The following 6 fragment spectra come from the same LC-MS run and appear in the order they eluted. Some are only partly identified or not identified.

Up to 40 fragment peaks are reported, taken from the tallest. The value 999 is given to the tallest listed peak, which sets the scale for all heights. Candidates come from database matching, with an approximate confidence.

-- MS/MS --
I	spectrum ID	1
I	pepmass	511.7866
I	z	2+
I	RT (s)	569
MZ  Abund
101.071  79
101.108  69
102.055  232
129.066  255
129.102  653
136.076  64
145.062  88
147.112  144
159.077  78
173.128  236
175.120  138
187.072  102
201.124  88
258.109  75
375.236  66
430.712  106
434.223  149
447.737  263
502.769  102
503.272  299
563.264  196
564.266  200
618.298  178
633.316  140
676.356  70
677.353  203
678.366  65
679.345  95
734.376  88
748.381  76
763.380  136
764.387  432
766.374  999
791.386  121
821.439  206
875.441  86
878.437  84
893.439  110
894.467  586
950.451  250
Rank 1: KKSDEFIR
Confidence: likely
Neutral mass: 1021.559 Da
Ions assigned: y1 (175.120) | y5 (679.345) | y6 (766.374) | y7 (894.467) | y7(2+) (447.737) | a1 (101.108) | p-17(2+) (503.272) | imm(E) (102.055)
Likely also present: AGESIESAEK (2+, m/z 510.75): b2 (129.066) | y1 (147.112) | b3 (258.109) | y4 (434.223) | y5 (563.264) | y6 (676.356) | y7 (763.380)

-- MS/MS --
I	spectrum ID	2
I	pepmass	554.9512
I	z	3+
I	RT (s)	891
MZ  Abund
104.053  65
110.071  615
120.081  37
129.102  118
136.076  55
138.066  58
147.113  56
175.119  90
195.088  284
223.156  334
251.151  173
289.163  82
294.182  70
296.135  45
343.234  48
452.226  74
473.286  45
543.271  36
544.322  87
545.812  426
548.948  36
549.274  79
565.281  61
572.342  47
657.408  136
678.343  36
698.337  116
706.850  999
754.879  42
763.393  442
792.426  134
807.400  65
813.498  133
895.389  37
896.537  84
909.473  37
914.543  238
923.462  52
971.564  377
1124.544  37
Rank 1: no peptide assigned
Neutral mass: 1661.832 Da

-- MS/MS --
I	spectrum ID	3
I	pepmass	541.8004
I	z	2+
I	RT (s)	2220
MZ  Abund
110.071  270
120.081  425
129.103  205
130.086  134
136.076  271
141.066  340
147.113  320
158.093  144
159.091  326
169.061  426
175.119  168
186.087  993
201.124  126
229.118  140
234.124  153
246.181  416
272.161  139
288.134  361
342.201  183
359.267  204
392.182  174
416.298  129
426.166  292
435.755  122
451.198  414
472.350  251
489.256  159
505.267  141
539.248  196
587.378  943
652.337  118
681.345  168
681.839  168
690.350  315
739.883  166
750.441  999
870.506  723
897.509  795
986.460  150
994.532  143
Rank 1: QGFVEVLYK
Confidence: unlikely
Neutral mass: 1081.586 Da
Ions assigned: y1 (147.113) | y6 (750.441) | y7 (897.509) | b2 (186.087) | y1-18 (129.103) | y1-17 (130.086) | b2-17 (169.061) | a2 (158.093) | int(EVL) (342.201) | int(EVLY) (505.267) | imm(F) (120.081) | imm(Y) (136.076)

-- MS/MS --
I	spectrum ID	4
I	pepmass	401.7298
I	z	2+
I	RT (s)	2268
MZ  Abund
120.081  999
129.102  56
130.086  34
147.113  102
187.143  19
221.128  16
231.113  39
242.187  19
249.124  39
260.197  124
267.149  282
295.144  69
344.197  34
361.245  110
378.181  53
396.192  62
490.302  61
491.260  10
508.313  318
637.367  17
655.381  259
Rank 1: no reliable match
Neutral mass: 801.445 Da

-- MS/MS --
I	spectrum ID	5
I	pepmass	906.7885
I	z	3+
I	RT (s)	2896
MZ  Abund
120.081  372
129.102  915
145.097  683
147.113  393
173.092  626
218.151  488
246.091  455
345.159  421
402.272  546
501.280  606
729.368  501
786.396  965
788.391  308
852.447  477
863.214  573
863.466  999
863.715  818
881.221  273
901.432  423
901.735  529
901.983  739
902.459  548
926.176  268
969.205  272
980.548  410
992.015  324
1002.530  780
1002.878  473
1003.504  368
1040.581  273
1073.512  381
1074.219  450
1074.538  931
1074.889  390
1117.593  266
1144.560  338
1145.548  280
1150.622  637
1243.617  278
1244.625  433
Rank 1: no confident match
Neutral mass: 2717.344 Da
A peptide near this m/z would explain some peaks: NMVTGAAQMDGAILVVAATDGPMPQTR (3+, m/z 905.78): b2 (246.091) | b3 (345.159) | y4 (501.280) | y6 (729.368) | y7 (786.396) | y10 (1073.512) | y12 (1243.617)

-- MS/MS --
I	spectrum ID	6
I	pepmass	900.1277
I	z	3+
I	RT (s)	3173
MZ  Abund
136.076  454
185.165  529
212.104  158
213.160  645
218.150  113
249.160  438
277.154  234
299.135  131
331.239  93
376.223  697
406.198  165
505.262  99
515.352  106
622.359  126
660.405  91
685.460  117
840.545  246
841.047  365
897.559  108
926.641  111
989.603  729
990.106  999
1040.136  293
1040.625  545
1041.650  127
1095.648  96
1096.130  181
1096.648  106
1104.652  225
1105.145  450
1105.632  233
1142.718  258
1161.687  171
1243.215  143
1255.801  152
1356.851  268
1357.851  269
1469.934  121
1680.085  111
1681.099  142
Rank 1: IYEAPNSVYVADFIGDVNILEGTAK
Confidence: possible
Neutral mass: 2697.361 Da
Ions assigned: y2 (218.150) | y4 (376.223) | y5 (505.262) | b2 (277.154) | b3 (406.198) | a2 (249.160) | int(PNS) (299.135) | imm(Y) (136.076)
Likely also present: VIYIETPSNPLLTITDLKAVALLAK (3+, m/z 899.54): b2 (213.160) | y5 (515.352) | y7 (685.460) | y9 (926.641) | y11 (1142.718) | y12 (1255.801) | y13 (1356.851) | y14 (1469.934)

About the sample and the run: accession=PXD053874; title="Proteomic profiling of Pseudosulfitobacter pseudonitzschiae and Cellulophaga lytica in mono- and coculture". Species in the dataset: Cellulophaga lytica and Pseudosulfitobacter pseudonitzschiae. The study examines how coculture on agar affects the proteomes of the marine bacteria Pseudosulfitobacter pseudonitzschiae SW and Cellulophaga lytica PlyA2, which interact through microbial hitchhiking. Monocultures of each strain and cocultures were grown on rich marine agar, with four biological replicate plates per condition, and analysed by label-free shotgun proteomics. Conditions of this sample: material: cells from agar colonies; medium: RMAR agar (1.2% agar). Proteolysis: trypsin. Spectra were recorded on Orbitrap Exploris 480 using HCD fragmentation.